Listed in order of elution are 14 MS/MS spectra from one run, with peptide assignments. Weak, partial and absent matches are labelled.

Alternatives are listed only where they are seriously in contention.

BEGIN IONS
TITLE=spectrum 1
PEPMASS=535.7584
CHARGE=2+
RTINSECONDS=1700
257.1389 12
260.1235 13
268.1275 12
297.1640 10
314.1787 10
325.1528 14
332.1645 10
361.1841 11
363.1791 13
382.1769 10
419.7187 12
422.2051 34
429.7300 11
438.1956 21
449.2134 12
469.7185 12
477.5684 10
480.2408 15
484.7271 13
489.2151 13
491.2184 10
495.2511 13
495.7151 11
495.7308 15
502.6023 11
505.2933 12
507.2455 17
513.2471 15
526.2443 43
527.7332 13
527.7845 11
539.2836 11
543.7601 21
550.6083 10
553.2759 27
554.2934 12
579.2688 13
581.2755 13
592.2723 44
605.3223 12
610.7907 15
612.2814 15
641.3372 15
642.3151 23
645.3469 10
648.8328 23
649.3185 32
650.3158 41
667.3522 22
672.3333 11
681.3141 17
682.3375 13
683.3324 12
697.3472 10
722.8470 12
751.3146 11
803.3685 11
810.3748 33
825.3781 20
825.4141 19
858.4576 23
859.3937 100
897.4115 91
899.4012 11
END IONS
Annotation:
553.2759,y4
810.3748,y6
897.4115,y7
449.2134,y7++
484.7271,y8++
260.1235,b3
526.2443,precursor-H2O++
Proposed peptide: TASEQYGWK selected as M+1, probable
Mods: none
Matched intensity: 19%
Source protein: 6-phosphogluconate dehydrogenase, decarboxylating (gnd, A0A4R4GHJ3)
Observed mass: 1069.502 Da (M+1 peak)

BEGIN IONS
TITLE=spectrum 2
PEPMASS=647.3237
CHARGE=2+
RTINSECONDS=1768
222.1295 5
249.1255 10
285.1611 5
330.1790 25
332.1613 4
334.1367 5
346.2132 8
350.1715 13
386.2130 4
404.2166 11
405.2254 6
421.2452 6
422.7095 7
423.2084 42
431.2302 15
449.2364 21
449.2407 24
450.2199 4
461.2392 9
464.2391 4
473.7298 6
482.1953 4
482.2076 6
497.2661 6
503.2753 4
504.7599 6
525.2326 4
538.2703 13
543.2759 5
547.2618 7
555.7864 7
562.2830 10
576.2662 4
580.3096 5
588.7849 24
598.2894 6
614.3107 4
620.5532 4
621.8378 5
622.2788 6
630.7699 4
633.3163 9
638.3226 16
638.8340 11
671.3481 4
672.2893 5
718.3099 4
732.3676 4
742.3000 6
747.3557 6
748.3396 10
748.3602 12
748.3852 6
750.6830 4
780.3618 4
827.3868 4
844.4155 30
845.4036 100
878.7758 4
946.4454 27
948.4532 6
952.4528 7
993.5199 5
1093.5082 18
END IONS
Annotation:
346.2132,y3
461.2392,y4
562.2830,y5
633.3163,y6
748.3396,y7
845.4036,y8
423.2084,y8++
946.4454,y9
473.7298,y9++
1093.5082,y10
547.2618,y10++
449.2407,b4
732.3676,b7
827.3868,y8-H2O
588.7849,y11-H2O++
330.1790,b3-H2O
431.2302,b4-H2O
421.2452,a4
638.3226,precursor-H2O++
249.1255,int. TF
332.1613,int. TFT-H2O
350.1715,int. TFT
Proposed peptide: VTFTPDATN(deam)AQK, probable; VTFTPDATNAQ(deam)K, unlikely
Mods: deamidation on N9
Matched intensity: 58%
Observed mass: 1292.633 Da

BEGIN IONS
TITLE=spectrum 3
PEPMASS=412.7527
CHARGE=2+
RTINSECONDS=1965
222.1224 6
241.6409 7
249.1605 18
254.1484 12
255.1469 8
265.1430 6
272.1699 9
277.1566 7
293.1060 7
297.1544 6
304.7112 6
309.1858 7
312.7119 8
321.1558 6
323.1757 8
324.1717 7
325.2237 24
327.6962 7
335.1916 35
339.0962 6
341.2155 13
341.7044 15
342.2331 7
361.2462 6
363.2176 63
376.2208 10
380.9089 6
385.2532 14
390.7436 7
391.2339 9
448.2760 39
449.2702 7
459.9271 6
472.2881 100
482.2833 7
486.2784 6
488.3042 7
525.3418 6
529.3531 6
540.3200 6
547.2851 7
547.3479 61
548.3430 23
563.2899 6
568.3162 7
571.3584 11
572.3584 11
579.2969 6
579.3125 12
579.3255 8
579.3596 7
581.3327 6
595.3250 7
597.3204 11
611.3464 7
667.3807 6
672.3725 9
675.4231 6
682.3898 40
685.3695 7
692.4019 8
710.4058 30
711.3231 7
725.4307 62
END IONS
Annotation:
335.1916,y3
448.2760,y4
547.3479,y5
710.4058,y6
277.1566,b2
376.2208,b3
692.4019,y6-H2O
249.1605,a2
Proposed peptide: LYVLTSK selected as M+1, probable
Mods: none
Matched intensity: 23%
Observed mass: 823.491 Da (M+1 peak)

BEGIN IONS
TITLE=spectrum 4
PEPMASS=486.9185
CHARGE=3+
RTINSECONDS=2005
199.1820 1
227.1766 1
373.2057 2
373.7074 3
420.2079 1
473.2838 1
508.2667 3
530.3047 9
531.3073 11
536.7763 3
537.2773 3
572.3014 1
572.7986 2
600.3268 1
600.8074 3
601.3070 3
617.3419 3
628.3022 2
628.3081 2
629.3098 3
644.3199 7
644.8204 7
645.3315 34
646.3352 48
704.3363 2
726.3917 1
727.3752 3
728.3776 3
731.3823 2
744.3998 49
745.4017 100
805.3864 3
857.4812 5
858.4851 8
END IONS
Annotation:
420.2079,y4
704.3363,y6
805.3864,y7
508.2667,y9++
536.7763,y10++
572.3014,y11++
600.8074,y12++
644.3199,y13++
537.2773,y10++ isotope
572.7986,y11++ isotope
601.3070,y12++ isotope
644.8204,y13++ isotope
Proposed peptide: GISGAGPITHFDASK selected as M+1, probable
Mods: none
Matched intensity: 11%
Source protein: 3-oxoacyl-[acyl-carrier-protein] synthase 2 (fabF, A0A076J2S5)
Observed mass: 1457.734 Da (M+1 peak)

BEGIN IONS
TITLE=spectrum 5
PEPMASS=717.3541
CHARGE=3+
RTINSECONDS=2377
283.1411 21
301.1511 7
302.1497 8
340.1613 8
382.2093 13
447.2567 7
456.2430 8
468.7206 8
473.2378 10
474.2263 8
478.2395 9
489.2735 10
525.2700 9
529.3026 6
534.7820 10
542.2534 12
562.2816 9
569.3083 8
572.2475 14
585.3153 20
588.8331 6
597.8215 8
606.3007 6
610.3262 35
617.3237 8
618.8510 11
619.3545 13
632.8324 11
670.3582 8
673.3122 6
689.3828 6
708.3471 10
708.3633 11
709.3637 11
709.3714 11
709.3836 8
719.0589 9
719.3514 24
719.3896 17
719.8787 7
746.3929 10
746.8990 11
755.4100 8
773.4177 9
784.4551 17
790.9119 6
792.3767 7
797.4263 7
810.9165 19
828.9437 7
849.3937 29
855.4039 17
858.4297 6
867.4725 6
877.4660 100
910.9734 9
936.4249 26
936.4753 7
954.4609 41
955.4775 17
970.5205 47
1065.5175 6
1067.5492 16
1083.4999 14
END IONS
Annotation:
447.2567,y4
562.2816,y5
792.3767,y7
849.3937,y8
936.4249,y9
468.7206,y9++
1083.4999,y10
542.2534,y10++
858.4297,y16++
572.2475,b5
855.4039,b8
954.4609,b9
1067.5492,b10
673.3122,y6-H2O
936.4753,b9-H2O
525.2700,b10-H2O++
301.1511,int. N(deam)GK
Proposed peptide: DGVYHPSVVIFSGTEDN(deam)GKK, probable
Mods: deamidation on N17
Matched intensity: 27%
Source protein: Lipoprotein (E1J06_13170, A0AAX2R576)
Observed mass: 2149.040 Da

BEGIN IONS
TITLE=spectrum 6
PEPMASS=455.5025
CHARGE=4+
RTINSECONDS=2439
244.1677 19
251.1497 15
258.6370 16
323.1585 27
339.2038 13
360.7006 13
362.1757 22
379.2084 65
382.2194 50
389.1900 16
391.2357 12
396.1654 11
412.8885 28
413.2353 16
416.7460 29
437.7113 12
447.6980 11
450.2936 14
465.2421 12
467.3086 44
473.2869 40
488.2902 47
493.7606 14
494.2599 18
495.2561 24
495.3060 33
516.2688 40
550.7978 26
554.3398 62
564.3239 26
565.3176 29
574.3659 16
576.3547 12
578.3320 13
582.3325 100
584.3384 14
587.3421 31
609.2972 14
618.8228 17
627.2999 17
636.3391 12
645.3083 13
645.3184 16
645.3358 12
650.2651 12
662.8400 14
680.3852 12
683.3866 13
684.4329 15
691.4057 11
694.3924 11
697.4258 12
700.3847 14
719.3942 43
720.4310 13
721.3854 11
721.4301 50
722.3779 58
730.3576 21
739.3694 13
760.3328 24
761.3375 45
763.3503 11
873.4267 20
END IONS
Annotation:
379.2084,y3
516.2688,y4
258.6370,y4++
645.3083,y5
323.1585,y5++
760.3328,y6
873.4267,y7
493.7606,y8++
618.8228,y10++
412.8885,y10+++
382.2194,b4
495.3060,b5
582.3325,b6
719.3942,b7
416.7460,b8++
473.2869,b9++
587.3421,b11++
362.1757,y3-NH3
627.2999,y5-H2O
564.3239,b6-H2O
565.3176,b6-NH3
578.3320,b11-H2O++
467.3086,a5
554.3398,a6
251.1497,int. HL
339.2038,int. APGL
494.2599,y8++ isotope
761.3375,y6 isotope
Proposed peptide: RAPGLSHLLLDEHFGR selected as M+1, confident
Mods: none
Matched intensity: 59%
Source protein: 6-phosphogluconate dehydrogenase, decarboxylating (gnd, A0A4R4GHJ3)
Observed mass: 1817.981 Da (M+1 peak)

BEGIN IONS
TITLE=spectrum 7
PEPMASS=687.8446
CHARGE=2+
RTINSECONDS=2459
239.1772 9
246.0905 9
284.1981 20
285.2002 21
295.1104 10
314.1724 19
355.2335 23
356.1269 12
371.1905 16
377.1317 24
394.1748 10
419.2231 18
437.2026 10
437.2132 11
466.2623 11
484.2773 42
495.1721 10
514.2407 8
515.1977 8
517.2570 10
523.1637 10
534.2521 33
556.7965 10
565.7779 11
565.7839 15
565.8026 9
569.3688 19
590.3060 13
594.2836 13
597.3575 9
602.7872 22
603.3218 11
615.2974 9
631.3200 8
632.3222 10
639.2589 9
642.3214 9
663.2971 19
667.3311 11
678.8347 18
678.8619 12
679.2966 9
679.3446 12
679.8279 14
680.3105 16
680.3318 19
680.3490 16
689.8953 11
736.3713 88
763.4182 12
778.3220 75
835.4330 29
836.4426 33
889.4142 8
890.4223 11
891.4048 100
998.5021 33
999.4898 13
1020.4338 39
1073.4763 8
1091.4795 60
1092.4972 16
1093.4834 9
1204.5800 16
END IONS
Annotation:
419.2231,y4
534.2521,y5
663.2971,y6
778.3220,y7
891.4048,y8
1020.4338,y9
1091.4795,y10
1204.5800,y11
602.7872,y11++
284.1981,b3
355.2335,b4
484.2773,b5
597.3575,b6
437.2026,y8-H2O++
1073.4763,y10-H2O
594.2836,y11-NH3++
466.2623,b5-H2O
569.3688,a6
678.8347,precursor-H2O++
314.1724,int. LAE
Proposed peptide: GLLAELDEN(deam)GNTK, confident
Mods: deamidation on N9
Matched intensity: 47%
Source protein: Trigger factor (tig, A0A5C6KD54)
Observed mass: 1373.675 Da

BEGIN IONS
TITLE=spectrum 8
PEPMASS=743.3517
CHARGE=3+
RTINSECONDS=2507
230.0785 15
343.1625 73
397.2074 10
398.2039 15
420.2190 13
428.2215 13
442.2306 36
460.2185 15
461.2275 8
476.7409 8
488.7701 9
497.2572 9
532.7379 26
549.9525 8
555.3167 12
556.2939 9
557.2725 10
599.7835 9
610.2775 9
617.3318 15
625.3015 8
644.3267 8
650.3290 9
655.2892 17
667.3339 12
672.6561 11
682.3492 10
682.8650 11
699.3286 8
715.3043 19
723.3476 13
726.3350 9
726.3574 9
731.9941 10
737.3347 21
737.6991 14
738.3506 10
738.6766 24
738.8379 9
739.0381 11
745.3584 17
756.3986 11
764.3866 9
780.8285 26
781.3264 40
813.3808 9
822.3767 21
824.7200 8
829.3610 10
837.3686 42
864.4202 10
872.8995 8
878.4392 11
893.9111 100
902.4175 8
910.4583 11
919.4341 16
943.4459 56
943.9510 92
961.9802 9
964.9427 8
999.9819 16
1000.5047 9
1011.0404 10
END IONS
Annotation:
723.3476,y6
532.7379,y9++
715.3043,y13++
780.8285,y14++
837.3686,y15++
893.9111,y16++
943.4459,y17++
999.9819,y18++
230.0785,b2
343.1625,b3
442.2306,b4
555.3167,b5
497.2572,b9++
737.3347,precursor-H2O+++
781.3264,y14++ isotope
943.9510,y17++ isotope
Proposed peptide: N(deam)NIVLLMGHGNPDENYNANK, likely; NN(deam)IVLLMGHGNPDENYNANK, unlikely
Observed mass: 2227.033 Da

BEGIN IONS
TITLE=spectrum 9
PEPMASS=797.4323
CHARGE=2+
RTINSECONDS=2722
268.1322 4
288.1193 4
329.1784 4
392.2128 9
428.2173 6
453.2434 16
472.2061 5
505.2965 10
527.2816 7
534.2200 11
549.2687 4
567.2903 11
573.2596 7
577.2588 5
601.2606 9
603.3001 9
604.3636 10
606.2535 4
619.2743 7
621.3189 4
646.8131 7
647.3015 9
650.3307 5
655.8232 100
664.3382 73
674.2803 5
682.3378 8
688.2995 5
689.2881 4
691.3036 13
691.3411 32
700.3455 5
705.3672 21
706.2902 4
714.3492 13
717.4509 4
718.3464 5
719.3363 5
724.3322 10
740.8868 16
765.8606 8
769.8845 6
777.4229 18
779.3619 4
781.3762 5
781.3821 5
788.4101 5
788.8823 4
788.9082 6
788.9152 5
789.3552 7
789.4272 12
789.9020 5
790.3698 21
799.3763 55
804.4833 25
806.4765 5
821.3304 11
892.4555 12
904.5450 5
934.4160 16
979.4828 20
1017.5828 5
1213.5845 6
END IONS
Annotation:
392.2128,y4
505.2965,y5
604.3636,y6
717.4509,y7
804.4833,y8
1017.5828,y10
705.3672,y14++
740.8868,y15++
577.2588,b6
691.3036,b7
790.3698,b8
674.2803,b7-NH3
549.2687,a6
788.4101,precursor-H2O++
788.9152,precursor-NH3++
788.9082,precursor-H2O++ isotope
Proposed peptide: LAN(deam)GGYNVSIVLSASK, probable
Mods: deamidation on N3
Matched intensity: 21%
Observed mass: 1592.850 Da

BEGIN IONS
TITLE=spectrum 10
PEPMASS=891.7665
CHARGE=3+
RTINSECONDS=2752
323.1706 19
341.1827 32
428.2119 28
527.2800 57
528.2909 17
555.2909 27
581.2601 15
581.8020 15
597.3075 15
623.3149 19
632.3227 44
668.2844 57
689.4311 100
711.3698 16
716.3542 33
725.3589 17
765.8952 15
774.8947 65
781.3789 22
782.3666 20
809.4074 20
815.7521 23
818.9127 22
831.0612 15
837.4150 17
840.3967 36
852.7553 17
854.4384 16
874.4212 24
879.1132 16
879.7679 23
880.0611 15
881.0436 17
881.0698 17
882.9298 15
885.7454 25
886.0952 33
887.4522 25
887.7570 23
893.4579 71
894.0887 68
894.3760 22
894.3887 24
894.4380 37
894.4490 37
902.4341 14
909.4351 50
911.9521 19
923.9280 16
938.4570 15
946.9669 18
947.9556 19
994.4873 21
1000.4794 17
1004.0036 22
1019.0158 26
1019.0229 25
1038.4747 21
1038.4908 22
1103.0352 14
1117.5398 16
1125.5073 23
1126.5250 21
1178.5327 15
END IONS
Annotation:
581.2601,y5
668.2844,y6
781.3789,y7
909.4351,y9
1038.4747,y10
1125.5073,y11
840.3967,y16++
809.4074,b8
994.4873,b10
581.8020,b12++
632.3227,b13++
725.3589,b14++
774.8947,b15++
882.9298,b17++
946.9669,b19++
923.9280,y18-H2O++
623.3149,b13-H2O++
716.3542,b14-H2O++
765.8952,b15-H2O++
874.4212,b17-NH3++
902.4341,b18-H2O++
938.4570,b19-NH3++
1038.4908,b21-NH3++
885.7454,precursor-H2O+++
886.0952,precursor-NH3+++
555.2909,int. PATWV
Proposed peptide: GATIHVETGQPATWVSEGAISDFN(deam)GK, possible
Observed mass: 2672.278 Da

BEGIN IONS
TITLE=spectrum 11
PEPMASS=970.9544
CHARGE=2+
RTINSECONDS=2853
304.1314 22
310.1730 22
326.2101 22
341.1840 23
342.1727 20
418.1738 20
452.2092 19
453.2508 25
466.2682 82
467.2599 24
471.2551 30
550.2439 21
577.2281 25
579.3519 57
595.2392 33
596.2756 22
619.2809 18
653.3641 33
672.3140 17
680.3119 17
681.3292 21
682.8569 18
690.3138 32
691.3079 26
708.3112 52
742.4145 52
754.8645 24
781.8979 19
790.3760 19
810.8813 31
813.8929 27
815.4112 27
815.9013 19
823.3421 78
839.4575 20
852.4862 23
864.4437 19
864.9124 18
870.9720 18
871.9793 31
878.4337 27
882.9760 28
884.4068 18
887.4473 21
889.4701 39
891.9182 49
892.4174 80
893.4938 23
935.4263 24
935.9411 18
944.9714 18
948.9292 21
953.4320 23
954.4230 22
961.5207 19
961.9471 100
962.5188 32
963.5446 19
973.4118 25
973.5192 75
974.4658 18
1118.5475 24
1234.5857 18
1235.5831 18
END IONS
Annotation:
310.1730,y2
466.2682,y4
579.3519,y5
742.4145,y6
889.4701,y7
1118.5475,y9
891.9182,y15++
935.4263,y16++
595.2392,b6
708.3112,b7
823.3421,b8
304.1314,b3-H2O
577.2281,b6-H2O
690.3138,b7-H2O
961.9471,precursor-H2O++
892.4174,y15++ isotope
Proposed peptide: ASYGTDLDNN(deam)FYLGVYK, likely; ASYGTDLDN(deam)NFYLGVYK, unlikely
Observed mass: 1939.894 Da

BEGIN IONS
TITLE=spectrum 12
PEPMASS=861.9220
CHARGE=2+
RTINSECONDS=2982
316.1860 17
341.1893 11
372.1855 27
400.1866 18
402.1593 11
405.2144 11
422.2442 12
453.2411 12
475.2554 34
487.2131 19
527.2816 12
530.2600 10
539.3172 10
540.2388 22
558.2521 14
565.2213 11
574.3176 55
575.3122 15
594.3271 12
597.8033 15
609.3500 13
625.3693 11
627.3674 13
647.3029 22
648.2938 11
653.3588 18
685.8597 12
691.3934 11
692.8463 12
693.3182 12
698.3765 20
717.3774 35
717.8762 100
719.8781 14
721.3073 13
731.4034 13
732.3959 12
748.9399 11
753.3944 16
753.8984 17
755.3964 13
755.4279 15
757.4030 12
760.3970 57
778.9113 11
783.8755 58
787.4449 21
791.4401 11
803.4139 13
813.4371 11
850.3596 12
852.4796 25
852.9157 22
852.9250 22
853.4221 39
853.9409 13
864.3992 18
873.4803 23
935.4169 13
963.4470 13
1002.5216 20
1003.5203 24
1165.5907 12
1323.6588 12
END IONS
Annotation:
475.2554,y4
574.3176,y5
760.3970,y6
873.4803,y7
1002.5216,y8
1165.5907,y9
1323.6588,y11
783.8755,y14++
400.1866,b5
487.2131,b6
558.2521,b7
721.3073,b8
850.3596,b9
963.4470,b10
540.2388,b7-H2O
372.1855,a5
530.2600,a7
693.3182,a8
852.9157,precursor-H2O++
853.4221,precursor-NH3++
1003.5203,y8 isotope
Proposed peptide: GVN(deam)GASAYELWVNDVK, probable
Mods: deamidation on N3
Matched intensity: 42%
Observed mass: 1721.829 Da

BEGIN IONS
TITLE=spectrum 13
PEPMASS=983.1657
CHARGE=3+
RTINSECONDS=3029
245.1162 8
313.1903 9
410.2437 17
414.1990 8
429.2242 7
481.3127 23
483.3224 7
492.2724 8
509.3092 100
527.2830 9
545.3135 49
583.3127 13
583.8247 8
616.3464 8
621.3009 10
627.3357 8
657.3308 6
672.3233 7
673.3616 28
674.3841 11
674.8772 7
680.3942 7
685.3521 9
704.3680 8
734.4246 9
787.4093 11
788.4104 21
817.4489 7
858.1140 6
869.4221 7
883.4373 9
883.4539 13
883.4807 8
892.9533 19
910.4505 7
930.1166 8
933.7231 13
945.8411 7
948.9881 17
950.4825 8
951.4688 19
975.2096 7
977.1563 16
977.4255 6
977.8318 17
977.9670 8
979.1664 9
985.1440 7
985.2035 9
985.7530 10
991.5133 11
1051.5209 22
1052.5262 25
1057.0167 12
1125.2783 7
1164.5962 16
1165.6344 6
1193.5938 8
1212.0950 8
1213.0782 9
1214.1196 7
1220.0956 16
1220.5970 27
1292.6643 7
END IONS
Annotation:
545.3135,y5
616.3464,y6
673.3616,y7
787.4093,y8
950.4825,y9
1051.5209,y10
1164.5962,y11
1292.6643,y12
1057.0167,y20++
1220.0956,y23++
313.1903,b3
410.2437,b4
509.3092,b5
734.4246,b7
492.2724,b5-NH3
817.4489,b8-H2O
481.3127,a5
977.1563,precursor-H2O+++
414.1990,int. N(deam)GLQ
1052.5262,y10 isotope
1220.5970,y23++ isotope
Proposed peptide: VVNPVPQTTFTGEN(deam)GLQLTYNGAPMLGK, probable
Mods: deamidation on N14
Matched intensity: 51%
Observed mass: 2946.475 Da

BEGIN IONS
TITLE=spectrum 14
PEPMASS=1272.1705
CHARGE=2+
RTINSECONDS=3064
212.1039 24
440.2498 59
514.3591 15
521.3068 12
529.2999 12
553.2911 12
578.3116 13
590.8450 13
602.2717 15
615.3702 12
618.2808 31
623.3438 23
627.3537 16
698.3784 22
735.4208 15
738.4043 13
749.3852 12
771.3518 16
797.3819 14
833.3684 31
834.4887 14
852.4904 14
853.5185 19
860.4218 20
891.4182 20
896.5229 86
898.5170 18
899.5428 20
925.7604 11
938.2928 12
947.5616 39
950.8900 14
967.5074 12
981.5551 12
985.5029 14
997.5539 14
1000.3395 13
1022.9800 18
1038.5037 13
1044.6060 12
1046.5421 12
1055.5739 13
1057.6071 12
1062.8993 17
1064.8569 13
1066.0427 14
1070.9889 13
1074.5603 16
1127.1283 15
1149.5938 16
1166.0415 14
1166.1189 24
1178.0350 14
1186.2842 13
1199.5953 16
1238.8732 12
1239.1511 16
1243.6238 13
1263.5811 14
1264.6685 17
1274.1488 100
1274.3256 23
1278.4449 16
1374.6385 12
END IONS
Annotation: none
Proposed peptide: not identified
Observed mass: 2542.326 Da

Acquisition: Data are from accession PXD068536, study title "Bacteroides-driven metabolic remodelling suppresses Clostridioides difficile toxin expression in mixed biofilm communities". The sample was prepared from Phocaeicola dorei CL02T00C15. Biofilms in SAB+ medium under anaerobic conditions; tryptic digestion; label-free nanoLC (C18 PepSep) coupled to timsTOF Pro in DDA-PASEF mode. Recorded for this sample: strain: CL02T00C15; medium: SAB+ broth. The proteins had been digested by trypsin. What were the spectra measured on? timsTOF Pro.